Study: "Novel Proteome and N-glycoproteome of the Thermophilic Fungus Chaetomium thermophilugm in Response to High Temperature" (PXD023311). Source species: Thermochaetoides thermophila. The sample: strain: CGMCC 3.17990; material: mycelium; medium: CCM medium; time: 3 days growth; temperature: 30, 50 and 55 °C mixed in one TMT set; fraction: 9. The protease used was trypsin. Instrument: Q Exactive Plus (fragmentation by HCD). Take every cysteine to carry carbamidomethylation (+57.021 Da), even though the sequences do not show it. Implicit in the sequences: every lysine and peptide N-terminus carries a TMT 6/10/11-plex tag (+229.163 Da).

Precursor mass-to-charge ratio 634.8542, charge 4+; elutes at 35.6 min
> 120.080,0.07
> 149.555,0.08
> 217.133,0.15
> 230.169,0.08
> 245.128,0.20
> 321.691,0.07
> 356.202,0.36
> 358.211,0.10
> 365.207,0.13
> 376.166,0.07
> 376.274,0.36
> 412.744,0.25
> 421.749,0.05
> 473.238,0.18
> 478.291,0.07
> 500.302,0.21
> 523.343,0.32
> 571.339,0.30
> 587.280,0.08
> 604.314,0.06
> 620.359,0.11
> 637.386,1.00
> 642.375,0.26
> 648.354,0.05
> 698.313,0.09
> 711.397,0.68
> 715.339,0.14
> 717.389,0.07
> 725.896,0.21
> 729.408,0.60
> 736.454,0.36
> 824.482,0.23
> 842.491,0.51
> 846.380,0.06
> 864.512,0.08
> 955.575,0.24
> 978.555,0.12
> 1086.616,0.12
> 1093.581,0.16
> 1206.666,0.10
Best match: AAGAAASLIMPFLDNQVNFK
Estimated probability: 0.99
Formula: C110[13C]8H188N26[15N]2O31S; Calculated monoisotopic mass: 2535.3925 Da; Matched intensity: 85%; Cleavages seen: 15 of 19; Source protein: Putative proteasome protein (CTHT_0010260, G0S0J7); Protein's organism: Chaetomium thermophilum
Fragment ions: [(376.274, "y1"), (523.343, "y2"), (637.386, "y3"), (736.454, "y4"), (864.512, "y5"), (978.555, "y6"), (1093.581, "y7"), (1206.666, "y8"), (725.896, "y10++"), (500.302, "b4"), (571.339, "b5"), (642.375, "b6"), (729.408, "b7"), (842.491, "b8"), (955.575, "b9"), (1086.616, "b10"), (620.359, "y3-NH3"), (717.389, "y10-NH3++"), (711.397, "b7-H2O"), (824.482, "b8-H2O"), (217.133, "int(PF-CO)"), (245.128, "int(PF)"), (358.211, "int(PFL)"), (376.166, "int(MPF)"), (473.238, "int(PFLD)"), (587.280, "int(PFLDN)"), (715.339, "int(PFLDNQ)"), (120.080, "immonium F"), (230.169, "whole tag")]